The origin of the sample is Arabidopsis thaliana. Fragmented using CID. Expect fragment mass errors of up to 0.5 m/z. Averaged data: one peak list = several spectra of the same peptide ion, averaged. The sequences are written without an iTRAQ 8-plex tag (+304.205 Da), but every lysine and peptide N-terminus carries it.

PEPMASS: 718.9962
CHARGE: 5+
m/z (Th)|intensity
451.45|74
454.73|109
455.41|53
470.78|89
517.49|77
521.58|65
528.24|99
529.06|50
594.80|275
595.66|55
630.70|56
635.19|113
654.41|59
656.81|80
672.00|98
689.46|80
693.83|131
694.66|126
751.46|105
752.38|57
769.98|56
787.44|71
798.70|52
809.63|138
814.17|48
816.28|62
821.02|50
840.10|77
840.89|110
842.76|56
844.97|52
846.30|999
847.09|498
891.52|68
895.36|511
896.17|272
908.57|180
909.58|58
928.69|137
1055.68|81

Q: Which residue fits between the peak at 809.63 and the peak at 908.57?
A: The gap amounts to 98.94; the matching residue is valine (V) at residue mass 99.07.

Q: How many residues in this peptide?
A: 24 residues in total.

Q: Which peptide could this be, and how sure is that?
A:
#1 VLYEVFPMSFLMEQAGGQAFTGKK (prob. 99%)

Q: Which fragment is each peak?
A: 451.45 = y1+, 517.49 = b2+, 521.58 = y4++, 751.46 = y9++, 809.63 = b4+, 846.30 = y18+++, 895.36 = y19+++, 908.57 = b5+, 909.58 = b5+ 13C, 1055.68 = b6+

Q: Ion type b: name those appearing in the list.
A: b2, b4, b5 and b6.